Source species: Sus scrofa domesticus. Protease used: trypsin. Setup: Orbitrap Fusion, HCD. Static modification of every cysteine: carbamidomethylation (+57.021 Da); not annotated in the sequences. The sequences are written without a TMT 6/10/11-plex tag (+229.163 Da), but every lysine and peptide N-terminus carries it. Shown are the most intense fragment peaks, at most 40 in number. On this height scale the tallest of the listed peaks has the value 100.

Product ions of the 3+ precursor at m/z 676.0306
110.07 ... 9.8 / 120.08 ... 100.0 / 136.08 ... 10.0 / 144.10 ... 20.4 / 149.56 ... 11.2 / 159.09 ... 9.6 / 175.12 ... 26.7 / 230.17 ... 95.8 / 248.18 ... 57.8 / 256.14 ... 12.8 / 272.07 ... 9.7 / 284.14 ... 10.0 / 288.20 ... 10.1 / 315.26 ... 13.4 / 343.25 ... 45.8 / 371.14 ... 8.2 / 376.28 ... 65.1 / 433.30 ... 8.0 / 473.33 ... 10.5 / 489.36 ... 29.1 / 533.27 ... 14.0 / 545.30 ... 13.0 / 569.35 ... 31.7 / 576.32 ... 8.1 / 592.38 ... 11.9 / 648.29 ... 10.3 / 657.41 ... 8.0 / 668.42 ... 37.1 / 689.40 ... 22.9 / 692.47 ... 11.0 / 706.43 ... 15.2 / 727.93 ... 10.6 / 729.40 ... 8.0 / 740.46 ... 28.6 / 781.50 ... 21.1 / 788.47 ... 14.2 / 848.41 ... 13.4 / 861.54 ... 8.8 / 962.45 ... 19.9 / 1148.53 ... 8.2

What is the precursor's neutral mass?
With 1.00728 as the proton mass, (m/z − 1.00728) × 3 = 2025.070 Da.

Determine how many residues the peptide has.
It contains 15 residues.

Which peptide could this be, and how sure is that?
IPEVLPWNSIDEQTR
ID confidence: 99%
Lower-ranked matches: none close

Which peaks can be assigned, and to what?
m/z 230.17: intact tag
m/z 343.25: b1
m/z 668.42: b4
m/z 569.35: b3
m/z 175.12: y1
m/z 781.50: b5
m/z 962.45: y8
m/z 533.27: y4
m/z 848.41: y7
m/z 315.26: a1
m/z 648.29: y5
m/z 159.09: imm. W
m/z 1148.53: y9

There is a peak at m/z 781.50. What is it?
The identity of the m/z 781.50 peak is b5: the first 5 residues (IPEVL), charge 1+.

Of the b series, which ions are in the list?
b1, b3, b4 and b5.